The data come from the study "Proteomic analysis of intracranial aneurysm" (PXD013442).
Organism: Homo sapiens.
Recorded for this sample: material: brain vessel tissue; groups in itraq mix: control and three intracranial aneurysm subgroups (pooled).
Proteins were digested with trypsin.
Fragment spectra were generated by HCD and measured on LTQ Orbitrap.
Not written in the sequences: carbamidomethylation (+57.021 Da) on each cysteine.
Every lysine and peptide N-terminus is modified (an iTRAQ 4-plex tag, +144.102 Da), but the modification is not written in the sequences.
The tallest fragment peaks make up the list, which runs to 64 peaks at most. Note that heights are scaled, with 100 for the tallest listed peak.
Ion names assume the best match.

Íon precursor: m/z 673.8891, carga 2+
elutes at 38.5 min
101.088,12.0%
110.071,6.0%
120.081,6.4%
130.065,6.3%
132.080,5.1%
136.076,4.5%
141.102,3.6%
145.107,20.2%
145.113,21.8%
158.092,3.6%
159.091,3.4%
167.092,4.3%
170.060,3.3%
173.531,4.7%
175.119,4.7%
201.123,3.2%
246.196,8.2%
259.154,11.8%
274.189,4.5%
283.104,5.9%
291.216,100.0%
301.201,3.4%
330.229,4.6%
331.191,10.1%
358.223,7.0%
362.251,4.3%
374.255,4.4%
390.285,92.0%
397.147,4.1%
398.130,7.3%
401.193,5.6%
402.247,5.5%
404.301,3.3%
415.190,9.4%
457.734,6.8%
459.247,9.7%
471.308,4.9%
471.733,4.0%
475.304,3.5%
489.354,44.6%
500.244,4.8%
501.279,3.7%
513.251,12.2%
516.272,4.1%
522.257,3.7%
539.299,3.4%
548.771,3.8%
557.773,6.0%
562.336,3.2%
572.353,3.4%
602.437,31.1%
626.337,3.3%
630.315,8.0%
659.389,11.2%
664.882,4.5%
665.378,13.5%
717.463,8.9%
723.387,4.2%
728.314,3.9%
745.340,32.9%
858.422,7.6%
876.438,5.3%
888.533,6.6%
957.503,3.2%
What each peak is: 291.216 = y_1 | 390.285 = y_2 | 489.354 = y_3 | 602.437 = y_4 | 717.463 = y_5 | 888.533 = y_7 | 331.191 = b_1 | 459.247 = b_2 | 516.272 = b_3 | 630.315 = b_4 | 745.340 = b_5 | 858.422 = b_6 | 957.503 = b_7 | 274.189 = y_1-NH3 | 728.314 = b_5-NH3 | 664.882 = p-H2O²⁺ | 665.378 = p-NH3²⁺ | 159.091 = immonium W
Match: WQGNDIVVK [near certain, 99%]
Elemental formula: C56[13C]6H99N15[15N]2O16
Calculated mass: 1345.7598 Da
Mass error: +2.9 ppm
Matched intensity: 58%
Bonds covered: 8 of 8
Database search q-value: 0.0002
Source protein: Scaffold protein ILK (ILK, Q13418)
Location: 212-220
Taxon: Homo sapiens
Neutral mass: 1345.764 Da